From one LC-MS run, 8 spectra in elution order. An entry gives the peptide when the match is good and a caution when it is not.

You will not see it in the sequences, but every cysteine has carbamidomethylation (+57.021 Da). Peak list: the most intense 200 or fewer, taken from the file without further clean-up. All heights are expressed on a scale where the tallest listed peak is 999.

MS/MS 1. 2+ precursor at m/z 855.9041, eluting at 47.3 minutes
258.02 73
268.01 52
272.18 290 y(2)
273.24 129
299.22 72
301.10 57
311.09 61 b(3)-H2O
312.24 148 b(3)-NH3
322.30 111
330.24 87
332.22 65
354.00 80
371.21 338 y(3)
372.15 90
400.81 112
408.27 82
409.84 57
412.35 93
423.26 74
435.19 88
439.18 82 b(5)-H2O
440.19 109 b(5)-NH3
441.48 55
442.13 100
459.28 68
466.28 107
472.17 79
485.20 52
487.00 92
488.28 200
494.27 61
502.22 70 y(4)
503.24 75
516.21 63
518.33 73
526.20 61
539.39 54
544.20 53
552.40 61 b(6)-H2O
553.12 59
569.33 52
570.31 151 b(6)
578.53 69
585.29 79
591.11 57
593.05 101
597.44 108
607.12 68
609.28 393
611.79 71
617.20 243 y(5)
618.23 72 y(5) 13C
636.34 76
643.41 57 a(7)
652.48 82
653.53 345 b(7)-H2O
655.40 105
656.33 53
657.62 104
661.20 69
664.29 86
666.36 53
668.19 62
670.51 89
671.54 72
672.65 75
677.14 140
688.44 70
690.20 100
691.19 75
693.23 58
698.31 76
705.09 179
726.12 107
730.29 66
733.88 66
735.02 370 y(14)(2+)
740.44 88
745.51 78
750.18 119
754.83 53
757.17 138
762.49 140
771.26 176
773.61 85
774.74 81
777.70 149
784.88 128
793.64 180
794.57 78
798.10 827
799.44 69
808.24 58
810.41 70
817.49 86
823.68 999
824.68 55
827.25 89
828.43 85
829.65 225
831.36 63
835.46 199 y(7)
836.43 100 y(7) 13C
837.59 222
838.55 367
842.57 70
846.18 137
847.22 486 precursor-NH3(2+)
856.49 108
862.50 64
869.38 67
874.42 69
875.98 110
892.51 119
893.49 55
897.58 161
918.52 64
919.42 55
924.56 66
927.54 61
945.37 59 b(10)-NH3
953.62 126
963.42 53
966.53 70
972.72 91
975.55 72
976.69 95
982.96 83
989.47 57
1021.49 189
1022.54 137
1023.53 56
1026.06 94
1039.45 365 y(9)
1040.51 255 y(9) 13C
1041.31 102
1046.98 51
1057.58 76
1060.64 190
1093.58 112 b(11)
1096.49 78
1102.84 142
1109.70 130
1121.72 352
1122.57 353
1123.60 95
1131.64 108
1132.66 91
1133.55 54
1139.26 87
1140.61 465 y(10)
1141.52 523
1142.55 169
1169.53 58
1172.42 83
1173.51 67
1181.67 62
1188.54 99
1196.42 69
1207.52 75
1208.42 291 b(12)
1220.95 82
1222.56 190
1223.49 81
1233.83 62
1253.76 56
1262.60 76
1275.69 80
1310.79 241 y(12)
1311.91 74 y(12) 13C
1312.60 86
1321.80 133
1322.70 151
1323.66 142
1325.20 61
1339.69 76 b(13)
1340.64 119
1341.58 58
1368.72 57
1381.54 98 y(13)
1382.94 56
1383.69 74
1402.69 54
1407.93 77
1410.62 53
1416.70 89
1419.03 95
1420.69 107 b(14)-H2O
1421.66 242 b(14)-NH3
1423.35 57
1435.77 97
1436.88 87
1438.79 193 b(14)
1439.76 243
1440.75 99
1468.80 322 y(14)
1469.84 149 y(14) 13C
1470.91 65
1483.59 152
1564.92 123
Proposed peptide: LQSAGITGM[Oxidation]SMDMVPR at M+1
Conf.: 0.99
Mods: oxidation on M9; Monoisotopic mass: 1708.7946 Da; Intensity explained: 25%; Organism: Cutibacterium granulosum

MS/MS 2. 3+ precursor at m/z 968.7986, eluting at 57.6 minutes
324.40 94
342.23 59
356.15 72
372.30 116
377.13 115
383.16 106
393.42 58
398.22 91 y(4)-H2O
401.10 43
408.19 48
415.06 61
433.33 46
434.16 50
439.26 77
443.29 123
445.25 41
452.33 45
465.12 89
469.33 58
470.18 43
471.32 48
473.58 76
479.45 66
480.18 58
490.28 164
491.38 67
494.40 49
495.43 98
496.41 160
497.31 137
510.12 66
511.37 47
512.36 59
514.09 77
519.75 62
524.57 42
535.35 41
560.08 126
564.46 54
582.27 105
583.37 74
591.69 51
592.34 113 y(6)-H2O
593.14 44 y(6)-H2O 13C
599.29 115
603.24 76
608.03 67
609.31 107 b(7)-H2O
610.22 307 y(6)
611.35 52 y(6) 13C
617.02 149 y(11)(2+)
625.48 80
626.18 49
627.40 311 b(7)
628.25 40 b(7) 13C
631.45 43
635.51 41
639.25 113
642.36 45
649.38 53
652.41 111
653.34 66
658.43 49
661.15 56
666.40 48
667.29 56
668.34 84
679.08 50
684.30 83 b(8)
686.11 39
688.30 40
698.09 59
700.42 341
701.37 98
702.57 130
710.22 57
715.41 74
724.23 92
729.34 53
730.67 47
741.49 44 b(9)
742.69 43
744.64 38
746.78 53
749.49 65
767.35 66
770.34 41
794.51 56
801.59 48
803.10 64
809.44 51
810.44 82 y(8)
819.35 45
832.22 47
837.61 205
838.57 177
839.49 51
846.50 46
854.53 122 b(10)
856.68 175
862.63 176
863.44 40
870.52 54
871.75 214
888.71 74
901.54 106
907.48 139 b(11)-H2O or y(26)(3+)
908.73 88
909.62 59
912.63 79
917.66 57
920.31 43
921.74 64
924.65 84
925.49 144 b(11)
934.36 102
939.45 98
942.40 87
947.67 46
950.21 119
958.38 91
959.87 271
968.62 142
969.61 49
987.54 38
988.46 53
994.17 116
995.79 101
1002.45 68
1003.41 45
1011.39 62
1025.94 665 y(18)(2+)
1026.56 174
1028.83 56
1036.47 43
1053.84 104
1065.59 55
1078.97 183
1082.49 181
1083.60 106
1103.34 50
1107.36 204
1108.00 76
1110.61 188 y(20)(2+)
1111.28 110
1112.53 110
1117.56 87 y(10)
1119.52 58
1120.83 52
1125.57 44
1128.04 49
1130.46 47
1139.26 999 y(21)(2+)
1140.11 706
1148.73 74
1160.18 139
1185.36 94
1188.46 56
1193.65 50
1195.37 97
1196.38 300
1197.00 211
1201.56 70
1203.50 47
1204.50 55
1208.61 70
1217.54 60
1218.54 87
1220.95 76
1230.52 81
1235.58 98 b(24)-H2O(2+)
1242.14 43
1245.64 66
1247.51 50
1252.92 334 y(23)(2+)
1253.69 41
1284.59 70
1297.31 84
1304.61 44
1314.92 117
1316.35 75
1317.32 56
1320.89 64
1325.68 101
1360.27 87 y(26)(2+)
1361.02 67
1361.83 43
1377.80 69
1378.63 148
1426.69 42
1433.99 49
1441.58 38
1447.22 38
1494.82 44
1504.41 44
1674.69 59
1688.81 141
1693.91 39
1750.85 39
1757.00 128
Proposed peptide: ALAGSNIGGIAQTQEM[Oxidation]LDFCAEHGIGAR at M+1
Conf.: 0.75
Alternatives: ALAGSNIGGIAQTQ[Deamidated]EM[Oxidation]LDFCAEHGIGAR, 0.15; ALAGSNIGGIAQ[Deamidated]TQEM[Oxidation]LDFCAEHGIGAR, 0.05
Deamidation and a 13C precursor both add about 1 Da.
Organism: Cutibacterium granulosum

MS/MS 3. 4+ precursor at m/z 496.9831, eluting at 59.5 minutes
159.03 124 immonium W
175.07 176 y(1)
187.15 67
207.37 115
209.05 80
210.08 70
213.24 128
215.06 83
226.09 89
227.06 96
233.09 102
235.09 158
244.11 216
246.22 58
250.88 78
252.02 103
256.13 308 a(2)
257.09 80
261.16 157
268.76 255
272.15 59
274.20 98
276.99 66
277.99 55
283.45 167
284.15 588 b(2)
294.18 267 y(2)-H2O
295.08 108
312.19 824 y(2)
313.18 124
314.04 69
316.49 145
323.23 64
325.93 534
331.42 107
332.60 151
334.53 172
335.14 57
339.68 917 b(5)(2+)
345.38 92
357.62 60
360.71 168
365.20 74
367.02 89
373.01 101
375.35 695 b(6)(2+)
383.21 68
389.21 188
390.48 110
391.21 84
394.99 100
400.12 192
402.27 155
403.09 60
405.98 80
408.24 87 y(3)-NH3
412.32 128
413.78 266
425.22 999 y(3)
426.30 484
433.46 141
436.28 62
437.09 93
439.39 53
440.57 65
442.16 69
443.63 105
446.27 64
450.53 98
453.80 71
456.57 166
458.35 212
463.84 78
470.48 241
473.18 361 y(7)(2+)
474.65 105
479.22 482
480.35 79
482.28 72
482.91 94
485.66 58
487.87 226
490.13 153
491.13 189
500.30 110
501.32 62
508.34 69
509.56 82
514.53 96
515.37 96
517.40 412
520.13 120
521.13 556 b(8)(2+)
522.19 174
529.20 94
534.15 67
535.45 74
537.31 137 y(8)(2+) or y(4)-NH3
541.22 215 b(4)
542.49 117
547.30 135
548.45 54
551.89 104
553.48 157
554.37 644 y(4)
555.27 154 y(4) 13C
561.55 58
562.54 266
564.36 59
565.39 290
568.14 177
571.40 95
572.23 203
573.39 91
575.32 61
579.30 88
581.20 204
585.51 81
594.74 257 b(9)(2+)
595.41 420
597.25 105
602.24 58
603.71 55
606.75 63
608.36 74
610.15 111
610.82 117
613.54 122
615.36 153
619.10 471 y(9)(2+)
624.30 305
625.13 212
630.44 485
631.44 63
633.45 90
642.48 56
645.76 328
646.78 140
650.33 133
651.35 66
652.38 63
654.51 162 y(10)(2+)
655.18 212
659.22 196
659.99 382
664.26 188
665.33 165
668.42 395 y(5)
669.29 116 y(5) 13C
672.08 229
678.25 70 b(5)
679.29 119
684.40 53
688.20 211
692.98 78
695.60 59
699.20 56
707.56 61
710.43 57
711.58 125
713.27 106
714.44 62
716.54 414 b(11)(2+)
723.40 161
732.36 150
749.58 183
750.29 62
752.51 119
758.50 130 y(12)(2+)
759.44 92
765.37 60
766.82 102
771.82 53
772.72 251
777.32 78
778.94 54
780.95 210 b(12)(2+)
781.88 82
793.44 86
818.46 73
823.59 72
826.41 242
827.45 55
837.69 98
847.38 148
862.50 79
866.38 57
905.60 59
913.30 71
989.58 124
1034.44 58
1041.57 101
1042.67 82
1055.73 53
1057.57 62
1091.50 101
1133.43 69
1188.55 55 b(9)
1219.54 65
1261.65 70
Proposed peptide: PWWAHAYEFENELHR
Conf.: 0.99
Mods: none; Monoisotopic mass: 1983.9016 Da; Intensity explained: 30%; Organism: Cutibacterium granulosum

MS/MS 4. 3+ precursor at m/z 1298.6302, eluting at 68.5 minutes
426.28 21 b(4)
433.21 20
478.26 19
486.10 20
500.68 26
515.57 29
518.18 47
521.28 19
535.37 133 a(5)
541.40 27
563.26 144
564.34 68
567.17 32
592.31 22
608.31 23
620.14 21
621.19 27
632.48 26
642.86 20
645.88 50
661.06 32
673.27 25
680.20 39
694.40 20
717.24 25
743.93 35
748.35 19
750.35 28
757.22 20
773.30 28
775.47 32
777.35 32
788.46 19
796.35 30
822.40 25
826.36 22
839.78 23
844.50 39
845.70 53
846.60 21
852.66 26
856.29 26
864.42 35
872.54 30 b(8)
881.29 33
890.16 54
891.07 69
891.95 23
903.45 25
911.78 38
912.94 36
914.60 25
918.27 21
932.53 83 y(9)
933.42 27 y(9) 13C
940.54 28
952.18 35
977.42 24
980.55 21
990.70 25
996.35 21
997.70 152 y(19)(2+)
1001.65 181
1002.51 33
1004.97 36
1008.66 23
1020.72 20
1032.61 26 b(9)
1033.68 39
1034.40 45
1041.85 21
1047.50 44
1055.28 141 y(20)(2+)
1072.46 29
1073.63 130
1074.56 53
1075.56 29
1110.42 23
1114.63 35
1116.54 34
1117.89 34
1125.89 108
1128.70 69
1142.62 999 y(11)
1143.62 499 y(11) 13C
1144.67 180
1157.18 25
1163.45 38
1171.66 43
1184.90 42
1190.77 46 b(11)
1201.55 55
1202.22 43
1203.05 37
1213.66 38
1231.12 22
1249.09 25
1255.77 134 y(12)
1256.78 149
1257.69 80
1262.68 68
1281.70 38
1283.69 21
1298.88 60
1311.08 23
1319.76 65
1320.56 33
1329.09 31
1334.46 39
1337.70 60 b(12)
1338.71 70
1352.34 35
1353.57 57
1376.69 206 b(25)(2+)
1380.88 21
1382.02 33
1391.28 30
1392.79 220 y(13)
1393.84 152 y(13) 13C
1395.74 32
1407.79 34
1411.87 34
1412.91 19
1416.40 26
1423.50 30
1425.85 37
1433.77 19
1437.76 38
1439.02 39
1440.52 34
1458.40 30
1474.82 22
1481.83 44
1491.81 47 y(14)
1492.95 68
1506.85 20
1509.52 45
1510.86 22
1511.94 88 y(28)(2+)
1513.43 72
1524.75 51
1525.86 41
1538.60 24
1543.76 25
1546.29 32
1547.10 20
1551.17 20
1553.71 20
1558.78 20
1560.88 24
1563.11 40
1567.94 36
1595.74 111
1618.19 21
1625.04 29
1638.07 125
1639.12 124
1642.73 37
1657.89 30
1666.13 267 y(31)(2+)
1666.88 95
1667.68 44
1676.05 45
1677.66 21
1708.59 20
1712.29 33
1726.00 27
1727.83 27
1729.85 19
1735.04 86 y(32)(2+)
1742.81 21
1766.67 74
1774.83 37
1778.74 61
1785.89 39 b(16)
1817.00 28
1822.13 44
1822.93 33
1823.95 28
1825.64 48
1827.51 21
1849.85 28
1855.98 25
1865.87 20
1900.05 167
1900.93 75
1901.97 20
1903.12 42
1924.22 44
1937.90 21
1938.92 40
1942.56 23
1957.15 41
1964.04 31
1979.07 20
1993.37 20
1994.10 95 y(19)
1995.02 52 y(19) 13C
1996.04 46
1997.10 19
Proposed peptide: AIQLHPLVCSAFN[Deamidated]ADFDGDQMAVHLPLSAEAQAEAR
Conf.: 0.55
Alternatives: AIQLHPLVCSAFNADFDGDQ[Deamidated]MAVHLPLSAEAQAEAR, 0.20
Too few site-determining ions to place the modification firmly.

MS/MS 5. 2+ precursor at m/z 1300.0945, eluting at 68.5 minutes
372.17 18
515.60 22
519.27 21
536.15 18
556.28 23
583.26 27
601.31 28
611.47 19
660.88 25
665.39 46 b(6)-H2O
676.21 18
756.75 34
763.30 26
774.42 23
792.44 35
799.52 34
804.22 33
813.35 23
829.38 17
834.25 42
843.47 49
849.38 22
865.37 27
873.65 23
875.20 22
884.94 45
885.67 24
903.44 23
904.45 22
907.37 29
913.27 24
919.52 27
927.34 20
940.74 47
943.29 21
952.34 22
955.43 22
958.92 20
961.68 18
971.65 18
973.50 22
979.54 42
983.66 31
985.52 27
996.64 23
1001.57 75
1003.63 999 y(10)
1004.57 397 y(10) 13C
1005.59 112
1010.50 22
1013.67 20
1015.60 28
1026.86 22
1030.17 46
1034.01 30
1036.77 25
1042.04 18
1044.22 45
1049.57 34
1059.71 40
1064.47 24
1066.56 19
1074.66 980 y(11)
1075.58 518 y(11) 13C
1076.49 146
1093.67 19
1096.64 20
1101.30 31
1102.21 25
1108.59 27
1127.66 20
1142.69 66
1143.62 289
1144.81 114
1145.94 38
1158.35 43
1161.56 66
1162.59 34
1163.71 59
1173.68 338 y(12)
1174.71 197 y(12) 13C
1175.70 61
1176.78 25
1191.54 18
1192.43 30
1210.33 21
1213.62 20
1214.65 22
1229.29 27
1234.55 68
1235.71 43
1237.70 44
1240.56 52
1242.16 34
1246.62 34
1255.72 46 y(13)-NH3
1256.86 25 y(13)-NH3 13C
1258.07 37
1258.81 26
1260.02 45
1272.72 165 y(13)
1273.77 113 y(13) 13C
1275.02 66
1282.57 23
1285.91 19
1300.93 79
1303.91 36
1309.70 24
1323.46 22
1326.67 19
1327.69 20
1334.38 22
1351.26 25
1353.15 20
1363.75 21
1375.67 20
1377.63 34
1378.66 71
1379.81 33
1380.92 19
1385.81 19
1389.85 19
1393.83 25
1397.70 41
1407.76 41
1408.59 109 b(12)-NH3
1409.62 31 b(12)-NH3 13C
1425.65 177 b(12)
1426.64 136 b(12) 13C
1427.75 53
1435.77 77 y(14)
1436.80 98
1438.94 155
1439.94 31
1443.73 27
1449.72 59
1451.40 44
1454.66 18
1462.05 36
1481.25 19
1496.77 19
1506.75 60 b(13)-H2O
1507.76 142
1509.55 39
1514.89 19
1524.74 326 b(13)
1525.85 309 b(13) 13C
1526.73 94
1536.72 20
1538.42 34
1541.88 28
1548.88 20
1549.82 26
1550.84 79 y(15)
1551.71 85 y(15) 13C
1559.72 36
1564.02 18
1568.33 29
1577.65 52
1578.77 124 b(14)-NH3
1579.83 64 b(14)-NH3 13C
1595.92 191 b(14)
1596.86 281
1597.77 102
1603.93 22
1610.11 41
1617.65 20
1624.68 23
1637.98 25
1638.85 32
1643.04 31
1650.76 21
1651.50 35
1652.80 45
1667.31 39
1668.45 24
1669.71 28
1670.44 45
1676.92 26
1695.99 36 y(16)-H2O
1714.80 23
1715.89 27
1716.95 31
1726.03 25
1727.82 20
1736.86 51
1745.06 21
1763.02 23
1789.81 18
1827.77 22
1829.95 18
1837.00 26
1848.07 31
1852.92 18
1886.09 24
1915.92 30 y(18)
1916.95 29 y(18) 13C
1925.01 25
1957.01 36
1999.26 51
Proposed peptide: SYVDAFSDYDYVVAPSGSCVAAVR at M+1
Conf.: 0.40

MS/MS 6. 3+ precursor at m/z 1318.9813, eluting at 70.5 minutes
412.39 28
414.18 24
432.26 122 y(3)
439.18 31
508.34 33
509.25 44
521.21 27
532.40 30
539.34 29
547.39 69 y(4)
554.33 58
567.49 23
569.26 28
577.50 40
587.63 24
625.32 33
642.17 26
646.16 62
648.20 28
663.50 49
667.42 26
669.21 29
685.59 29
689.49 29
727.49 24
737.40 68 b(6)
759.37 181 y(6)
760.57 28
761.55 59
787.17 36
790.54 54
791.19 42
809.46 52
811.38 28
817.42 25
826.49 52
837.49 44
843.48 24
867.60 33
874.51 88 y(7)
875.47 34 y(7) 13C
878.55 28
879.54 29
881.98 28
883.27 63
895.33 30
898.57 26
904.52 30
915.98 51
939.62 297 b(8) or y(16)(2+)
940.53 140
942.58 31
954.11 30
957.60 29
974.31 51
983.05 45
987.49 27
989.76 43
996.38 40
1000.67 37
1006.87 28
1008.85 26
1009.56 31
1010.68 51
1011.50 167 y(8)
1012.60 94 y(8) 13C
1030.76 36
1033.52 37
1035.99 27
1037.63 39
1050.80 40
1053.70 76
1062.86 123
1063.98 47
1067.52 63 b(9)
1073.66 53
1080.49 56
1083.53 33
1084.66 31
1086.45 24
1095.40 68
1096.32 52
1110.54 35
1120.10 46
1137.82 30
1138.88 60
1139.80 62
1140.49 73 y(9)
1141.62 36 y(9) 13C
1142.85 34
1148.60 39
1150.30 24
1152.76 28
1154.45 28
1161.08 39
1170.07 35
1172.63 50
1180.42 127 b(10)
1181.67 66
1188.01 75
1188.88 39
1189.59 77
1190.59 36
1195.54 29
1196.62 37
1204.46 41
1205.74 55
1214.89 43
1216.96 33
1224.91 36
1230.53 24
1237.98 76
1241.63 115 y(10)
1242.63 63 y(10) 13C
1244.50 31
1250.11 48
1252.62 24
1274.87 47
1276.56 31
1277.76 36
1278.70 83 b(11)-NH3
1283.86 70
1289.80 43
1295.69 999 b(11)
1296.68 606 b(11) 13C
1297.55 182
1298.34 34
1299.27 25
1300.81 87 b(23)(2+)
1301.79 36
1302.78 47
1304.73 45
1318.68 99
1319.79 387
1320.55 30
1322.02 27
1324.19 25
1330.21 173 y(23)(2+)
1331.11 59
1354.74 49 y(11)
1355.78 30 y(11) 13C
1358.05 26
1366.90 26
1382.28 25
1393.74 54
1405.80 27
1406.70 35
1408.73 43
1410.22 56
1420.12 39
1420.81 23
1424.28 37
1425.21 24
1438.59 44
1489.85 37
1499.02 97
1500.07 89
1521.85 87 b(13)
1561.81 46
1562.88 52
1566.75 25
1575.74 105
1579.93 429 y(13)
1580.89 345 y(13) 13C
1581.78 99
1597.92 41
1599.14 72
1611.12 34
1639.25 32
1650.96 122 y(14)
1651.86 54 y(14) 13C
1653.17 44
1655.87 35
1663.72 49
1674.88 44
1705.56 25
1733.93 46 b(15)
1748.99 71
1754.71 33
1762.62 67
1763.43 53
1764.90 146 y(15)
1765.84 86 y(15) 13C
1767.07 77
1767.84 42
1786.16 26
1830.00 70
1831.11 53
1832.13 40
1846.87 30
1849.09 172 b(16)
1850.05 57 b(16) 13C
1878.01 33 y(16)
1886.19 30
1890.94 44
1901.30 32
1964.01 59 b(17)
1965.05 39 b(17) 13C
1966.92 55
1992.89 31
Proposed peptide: RHLQAMSDQLDPELVDDLLNAPQLTEHDLVDQER at M+1
Conf.: 0.75
Alternatives: RHLQAMSDQLDPELVDDLLNAPQ[Deamidated]LTEHDLVDQER, 0.05
Deamidation and a 13C precursor both add about 1 Da.

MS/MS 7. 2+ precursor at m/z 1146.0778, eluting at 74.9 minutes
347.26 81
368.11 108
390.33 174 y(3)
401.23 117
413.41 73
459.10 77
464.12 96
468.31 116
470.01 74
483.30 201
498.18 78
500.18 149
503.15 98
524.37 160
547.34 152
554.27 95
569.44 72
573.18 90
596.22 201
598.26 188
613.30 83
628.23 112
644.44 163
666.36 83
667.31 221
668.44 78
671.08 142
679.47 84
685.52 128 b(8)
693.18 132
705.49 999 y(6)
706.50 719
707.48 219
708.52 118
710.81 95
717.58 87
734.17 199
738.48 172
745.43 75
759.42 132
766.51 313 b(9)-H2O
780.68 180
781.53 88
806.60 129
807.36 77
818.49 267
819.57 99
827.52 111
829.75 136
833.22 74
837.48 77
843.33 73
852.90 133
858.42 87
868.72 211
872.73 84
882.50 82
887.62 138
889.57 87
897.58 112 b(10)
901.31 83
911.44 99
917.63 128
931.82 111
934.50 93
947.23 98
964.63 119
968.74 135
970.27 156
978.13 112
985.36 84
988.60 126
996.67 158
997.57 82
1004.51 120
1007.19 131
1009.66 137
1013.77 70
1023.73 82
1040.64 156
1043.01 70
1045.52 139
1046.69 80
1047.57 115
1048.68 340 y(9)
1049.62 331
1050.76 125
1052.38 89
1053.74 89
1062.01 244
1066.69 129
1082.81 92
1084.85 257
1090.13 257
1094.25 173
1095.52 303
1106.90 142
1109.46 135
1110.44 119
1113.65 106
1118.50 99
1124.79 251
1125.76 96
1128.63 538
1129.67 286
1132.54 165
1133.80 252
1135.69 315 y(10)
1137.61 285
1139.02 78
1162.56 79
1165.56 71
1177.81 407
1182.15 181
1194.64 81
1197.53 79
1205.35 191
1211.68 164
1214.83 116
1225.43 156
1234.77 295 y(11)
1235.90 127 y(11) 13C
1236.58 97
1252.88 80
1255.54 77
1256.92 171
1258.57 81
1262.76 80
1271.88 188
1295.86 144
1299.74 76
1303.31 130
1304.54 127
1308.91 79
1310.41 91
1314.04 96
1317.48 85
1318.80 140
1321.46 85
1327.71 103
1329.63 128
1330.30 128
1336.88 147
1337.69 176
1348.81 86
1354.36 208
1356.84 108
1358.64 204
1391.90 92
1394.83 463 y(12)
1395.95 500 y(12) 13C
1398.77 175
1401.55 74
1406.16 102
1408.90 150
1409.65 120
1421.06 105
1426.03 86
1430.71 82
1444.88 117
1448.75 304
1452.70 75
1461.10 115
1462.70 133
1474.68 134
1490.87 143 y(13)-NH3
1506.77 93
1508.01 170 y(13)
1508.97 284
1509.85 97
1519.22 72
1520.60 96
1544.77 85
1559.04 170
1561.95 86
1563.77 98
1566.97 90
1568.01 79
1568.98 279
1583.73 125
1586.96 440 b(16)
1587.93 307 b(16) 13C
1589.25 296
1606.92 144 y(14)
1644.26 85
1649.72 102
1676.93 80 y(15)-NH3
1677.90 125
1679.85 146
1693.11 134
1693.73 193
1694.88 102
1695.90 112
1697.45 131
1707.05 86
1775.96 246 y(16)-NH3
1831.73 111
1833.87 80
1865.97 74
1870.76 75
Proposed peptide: AAGLDAVSVLCVSN[Deamidated]DLPFAQSR
Conf.: 0.98
Mods: deamidation on N14; Monoisotopic mass: 2290.1263 Da; Intensity explained: 18%; Organism: Cutibacterium granulosum

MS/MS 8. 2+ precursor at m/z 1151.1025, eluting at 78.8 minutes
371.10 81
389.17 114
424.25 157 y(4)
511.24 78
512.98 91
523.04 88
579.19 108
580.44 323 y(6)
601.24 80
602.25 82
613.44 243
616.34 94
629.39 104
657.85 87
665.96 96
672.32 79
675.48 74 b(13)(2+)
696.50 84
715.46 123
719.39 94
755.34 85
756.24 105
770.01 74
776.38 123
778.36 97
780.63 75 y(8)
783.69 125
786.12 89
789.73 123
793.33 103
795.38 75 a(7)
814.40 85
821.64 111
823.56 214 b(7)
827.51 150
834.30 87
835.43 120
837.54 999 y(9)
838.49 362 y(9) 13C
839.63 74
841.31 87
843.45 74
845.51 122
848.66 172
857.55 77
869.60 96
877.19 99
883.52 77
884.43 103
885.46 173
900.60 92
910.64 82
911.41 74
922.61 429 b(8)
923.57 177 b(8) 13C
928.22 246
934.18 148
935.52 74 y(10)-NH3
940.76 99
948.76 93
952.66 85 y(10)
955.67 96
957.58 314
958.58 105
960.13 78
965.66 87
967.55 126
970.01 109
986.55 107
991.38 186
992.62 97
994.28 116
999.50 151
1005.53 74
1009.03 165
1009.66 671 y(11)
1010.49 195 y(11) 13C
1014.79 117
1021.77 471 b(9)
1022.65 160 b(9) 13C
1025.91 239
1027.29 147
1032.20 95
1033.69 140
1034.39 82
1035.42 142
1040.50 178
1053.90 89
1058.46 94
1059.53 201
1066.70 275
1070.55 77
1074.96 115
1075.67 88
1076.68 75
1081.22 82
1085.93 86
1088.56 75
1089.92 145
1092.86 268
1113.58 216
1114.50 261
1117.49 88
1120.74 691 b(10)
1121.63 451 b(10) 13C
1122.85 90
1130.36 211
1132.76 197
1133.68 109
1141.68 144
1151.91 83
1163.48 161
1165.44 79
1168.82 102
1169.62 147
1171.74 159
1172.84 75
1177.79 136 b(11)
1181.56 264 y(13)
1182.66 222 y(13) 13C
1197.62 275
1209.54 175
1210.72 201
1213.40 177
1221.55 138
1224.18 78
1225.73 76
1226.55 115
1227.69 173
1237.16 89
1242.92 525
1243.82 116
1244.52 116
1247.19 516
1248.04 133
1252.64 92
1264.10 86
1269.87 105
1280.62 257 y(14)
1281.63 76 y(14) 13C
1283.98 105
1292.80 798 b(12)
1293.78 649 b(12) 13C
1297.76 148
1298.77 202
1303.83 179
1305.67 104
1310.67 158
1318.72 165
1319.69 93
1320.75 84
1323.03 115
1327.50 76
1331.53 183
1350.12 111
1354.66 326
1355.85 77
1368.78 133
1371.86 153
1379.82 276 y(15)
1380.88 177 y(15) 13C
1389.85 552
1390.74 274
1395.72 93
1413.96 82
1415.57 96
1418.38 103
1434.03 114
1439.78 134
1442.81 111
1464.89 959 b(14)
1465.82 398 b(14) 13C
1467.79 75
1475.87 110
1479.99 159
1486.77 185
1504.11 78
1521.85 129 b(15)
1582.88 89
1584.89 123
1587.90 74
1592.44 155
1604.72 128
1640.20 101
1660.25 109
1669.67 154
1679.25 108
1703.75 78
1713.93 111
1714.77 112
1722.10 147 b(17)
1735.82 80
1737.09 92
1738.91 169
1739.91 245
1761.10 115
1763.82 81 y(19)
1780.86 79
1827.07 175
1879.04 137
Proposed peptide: RFSFTALVVVGDGN[Deamidated]GTVGVGYGK
Conf.: 0.98
Mods: deamidation on N14; Monoisotopic mass: 2300.1801 Da; Intensity explained: 32%; Organism: Cutibacterium granulosum

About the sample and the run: The sample was obtained from Cutibacterium granulosum DSM 20700. Enzyme: trypsin. The instrument was Orbitrap Fusion Lumos, and the fragmentation method was CID. Expect fragment mass errors of up to 0.5 m/z.